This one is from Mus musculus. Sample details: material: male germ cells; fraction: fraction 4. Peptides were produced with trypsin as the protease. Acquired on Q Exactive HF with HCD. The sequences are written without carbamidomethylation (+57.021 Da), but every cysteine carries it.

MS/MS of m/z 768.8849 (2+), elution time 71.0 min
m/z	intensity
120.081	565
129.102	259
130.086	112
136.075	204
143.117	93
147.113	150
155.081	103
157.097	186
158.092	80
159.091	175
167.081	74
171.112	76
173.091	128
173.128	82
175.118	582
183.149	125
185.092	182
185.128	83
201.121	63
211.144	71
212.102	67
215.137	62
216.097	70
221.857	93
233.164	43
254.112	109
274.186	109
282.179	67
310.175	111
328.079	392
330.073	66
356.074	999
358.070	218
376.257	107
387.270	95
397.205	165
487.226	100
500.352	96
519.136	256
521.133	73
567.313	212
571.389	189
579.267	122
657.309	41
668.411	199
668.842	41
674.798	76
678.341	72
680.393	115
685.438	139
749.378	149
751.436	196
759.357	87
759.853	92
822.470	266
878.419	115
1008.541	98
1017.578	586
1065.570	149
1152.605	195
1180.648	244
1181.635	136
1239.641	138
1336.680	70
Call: EAPSSGWAALGLSYK (firm, 99%)
Formula: C70H105N17O22; Calculated monoisotopic mass: 1535.7620 Da; Backbone bonds with an ion: 12 of 14; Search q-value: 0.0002; Species: Mus musculus; Order taken from the database: E1-A2, G11-L12
Peaks accounted for: 822.47 y8 | 129.10 y1-H2O | 567.31 y5 | 136.08 immonium Y | 751.44 y7 | 1152.61 y11 | 159.09 immonium W | 397.21 y3 | 147.11 y1 | 1065.57 y10 | 1239.64 y12 | 173.09 a2 | 680.39 y6 | 130.09 y1-NH3 | 310.18 y2 | 1008.54 y9 | 1336.68 y13 | 668.84 y13^2